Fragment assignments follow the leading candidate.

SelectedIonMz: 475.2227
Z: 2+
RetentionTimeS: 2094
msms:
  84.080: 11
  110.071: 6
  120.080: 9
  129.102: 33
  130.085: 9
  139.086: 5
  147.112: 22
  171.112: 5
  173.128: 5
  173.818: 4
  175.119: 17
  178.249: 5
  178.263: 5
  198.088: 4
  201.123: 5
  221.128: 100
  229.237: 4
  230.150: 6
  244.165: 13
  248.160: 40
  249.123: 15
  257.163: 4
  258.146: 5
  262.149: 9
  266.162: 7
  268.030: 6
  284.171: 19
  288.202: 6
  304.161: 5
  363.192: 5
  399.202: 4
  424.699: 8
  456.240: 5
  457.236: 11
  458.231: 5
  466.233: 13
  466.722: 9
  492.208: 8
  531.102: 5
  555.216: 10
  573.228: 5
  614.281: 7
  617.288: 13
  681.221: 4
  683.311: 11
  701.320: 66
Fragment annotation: 84.080 imm(K-17), 110.071 imm(H), 120.080 imm(F), 129.102 y1-18, 130.085 y1-17, 147.112 y1, 221.128 a2, 249.123 b2, 266.162 y2-18, 284.171 y2, 399.202 y3, 424.699 y7^2, 614.281 y5, 683.311 y6-18, 701.320 y6
Candidate: TFSTNDHK 99%
Modified residues: none
Molecular formula: C40H60N12O15
Monoisotopic mass: 948.4301 Da
Mass error: +0.8 ppm
Backbone bonds with an ion: 6 of 7
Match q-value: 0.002
Order not fixed by the main ion series: T4-N5

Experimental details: Conditions of this sample: organism: Saccharomyces cerevisiae. Peptides were produced with trypsin as the protease. The peptide ions were fragmented by HCD.